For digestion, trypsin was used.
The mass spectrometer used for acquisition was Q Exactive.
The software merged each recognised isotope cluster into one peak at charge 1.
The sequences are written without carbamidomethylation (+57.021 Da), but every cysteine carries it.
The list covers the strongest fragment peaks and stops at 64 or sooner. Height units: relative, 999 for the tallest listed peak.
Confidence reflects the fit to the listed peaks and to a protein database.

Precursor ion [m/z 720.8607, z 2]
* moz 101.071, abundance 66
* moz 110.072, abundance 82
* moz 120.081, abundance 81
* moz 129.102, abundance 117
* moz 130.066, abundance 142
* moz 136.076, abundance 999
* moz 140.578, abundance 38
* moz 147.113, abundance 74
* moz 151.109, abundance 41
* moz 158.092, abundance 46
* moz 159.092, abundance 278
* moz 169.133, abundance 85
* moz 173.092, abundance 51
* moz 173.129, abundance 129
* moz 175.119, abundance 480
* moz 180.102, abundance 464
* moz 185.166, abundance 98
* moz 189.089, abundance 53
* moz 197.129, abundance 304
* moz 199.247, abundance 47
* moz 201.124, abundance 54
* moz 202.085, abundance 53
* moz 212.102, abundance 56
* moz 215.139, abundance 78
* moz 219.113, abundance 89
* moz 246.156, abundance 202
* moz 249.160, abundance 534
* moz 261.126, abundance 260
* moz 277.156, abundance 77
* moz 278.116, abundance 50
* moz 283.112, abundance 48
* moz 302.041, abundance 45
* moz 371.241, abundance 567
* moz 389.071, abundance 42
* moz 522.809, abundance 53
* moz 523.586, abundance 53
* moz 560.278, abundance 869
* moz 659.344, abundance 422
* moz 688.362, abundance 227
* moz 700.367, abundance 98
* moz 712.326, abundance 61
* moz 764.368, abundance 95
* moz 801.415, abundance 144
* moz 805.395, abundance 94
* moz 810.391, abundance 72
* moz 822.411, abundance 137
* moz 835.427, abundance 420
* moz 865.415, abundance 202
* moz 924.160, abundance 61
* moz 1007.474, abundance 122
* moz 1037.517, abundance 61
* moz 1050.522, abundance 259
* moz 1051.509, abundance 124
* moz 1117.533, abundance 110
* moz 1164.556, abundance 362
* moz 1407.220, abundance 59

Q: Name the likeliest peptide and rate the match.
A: LYNSQFTTDPVR
Match confidence: 0.99

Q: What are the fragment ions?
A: 175.119 -> y1 +R | 371.241 -> y3 +PV | 688.362 -> y6 +TTD | 835.427 -> y7 +F | 1050.522 -> y9 +SQ | 1164.556 -> y10 +N | 277.156 -> b2 +LY | 158.092 -> y1-NH3 | 249.160 -> a2 | 169.133 -> PV-CO internal | 197.129 -> PV internal | 278.116 -> YN internal | 101.071 -> imm Q | 120.081 -> imm F | 136.076 -> imm Y

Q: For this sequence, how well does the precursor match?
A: The theoretical m/z is 720.8595, which gives an error of +1.6 ppm.